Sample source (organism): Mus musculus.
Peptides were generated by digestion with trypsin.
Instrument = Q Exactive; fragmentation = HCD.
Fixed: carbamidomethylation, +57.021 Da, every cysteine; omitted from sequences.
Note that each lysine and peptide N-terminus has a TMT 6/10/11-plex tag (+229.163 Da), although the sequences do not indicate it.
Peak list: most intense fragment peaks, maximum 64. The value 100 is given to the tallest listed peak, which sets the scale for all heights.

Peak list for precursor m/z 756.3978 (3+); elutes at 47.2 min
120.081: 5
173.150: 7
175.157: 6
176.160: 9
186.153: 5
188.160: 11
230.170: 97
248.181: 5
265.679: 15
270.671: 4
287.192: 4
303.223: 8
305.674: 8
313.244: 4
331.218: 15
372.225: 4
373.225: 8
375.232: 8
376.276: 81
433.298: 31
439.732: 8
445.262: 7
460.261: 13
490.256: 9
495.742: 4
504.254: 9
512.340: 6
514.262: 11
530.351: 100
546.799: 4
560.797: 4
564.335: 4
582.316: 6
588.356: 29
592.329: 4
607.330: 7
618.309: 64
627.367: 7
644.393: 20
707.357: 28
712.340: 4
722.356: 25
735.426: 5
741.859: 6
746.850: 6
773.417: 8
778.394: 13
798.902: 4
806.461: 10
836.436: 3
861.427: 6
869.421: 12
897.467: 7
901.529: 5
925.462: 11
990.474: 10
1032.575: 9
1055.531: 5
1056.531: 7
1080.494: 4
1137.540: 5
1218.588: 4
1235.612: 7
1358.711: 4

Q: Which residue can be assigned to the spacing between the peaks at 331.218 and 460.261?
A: For a gap of 129.043, the match is glutamate (E), with residue mass 129.043.

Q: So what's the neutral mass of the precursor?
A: 2266.172 Da. Working: subtract the proton mass 1.00728 from the m/z, then multiply by 3.

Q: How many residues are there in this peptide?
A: It contains 16 residues.

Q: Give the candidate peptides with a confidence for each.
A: TEFDREIDMGSLNPGK
How sure: 0.99
Other candidates: none close

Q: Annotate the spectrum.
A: 120.081: imm F, 230.170: cleaved tag, 265.679: y3++, 303.223: a1+, 331.218: b1+, 376.276: y1+, 433.298: y2+, 439.732: b5++, 460.261: b2+, 495.742: b6-NH3++, 504.254: b6++, 512.340: y3-H2O+, 514.262: internal-DREI, 530.351: y3+, 560.797: b7++, 607.330: b3+, 618.309: b8++, 627.367: y4-NH3+, 644.393: y4+, 712.340: b10++, 722.356: b4+, 746.850: b11-H2O++, 773.417: y12++, 861.427: b5-NH3+, 869.421: b13++, 901.529: y7+, 990.474: b6-NH3+, 1032.575: y8+, 1218.588: b8-NH3+, 1235.612: b8+
Likely also present: TNFDAFPDK, 2+, precursor 756.91. Ions: 445.262: b2+, 588.356: y3+, 592.329: b3+, 707.357: b4+, 735.426: y4+, 778.394: b5+, 806.461: y5+, 925.462: b6+, 1137.540: b8+